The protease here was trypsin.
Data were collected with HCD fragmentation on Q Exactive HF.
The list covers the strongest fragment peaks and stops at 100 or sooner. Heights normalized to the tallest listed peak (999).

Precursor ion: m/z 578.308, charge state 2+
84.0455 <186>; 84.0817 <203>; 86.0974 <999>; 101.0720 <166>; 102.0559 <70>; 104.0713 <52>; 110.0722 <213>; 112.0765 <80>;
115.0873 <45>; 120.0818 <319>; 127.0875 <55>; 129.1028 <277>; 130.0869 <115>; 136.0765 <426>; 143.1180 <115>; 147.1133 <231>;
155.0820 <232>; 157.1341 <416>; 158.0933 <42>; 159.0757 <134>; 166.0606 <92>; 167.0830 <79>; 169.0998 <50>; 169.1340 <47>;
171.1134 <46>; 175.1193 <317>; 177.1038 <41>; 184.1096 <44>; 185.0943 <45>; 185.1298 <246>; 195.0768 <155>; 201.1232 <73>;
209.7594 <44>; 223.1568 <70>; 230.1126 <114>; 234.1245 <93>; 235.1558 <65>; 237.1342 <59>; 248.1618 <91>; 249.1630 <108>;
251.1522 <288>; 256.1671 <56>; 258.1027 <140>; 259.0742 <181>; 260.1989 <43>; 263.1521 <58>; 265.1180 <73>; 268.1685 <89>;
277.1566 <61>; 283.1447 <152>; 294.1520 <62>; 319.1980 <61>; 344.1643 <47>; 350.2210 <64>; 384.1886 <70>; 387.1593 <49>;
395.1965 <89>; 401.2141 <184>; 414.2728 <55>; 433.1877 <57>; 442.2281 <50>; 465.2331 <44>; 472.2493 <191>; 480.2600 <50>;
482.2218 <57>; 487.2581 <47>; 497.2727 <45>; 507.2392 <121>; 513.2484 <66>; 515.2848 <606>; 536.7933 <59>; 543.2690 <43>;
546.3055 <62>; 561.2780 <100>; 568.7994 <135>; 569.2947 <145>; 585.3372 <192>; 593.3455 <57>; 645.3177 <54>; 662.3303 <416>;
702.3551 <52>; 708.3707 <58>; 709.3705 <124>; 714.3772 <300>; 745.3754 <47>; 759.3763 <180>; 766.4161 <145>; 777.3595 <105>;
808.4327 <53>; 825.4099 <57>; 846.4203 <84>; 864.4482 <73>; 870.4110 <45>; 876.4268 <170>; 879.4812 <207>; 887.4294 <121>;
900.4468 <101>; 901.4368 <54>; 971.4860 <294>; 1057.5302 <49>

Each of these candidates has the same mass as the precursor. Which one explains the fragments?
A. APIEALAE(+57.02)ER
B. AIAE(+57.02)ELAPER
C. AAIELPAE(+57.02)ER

Candidate B: AIAE(+57.02)ELAPER.

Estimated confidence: highly likely, 90%
Assignments: [(175.1193, "y1 +R"), (401.2141, "y3 +PE"), (472.2493, "y4 +A"), (585.3372, "y5 +L"), (714.3772, "y6 +E"), (900.4468, "y7 +E(+57.02)"), (971.4860, "y8 +A"), (185.1298, "b2 +AI"), (256.1671, "b3 +A"), (442.2281, "b4 +E(+57.02)"), (158.0933, "y1-NH3"), (384.1886, "y3-NH3"), (157.1341, "a2"), (569.2947, "precursor-H2O 2+"), (84.0455, "imm(E-H2O)"), (86.0974, "imm(L/I)"), (102.0559, "imm(E)")]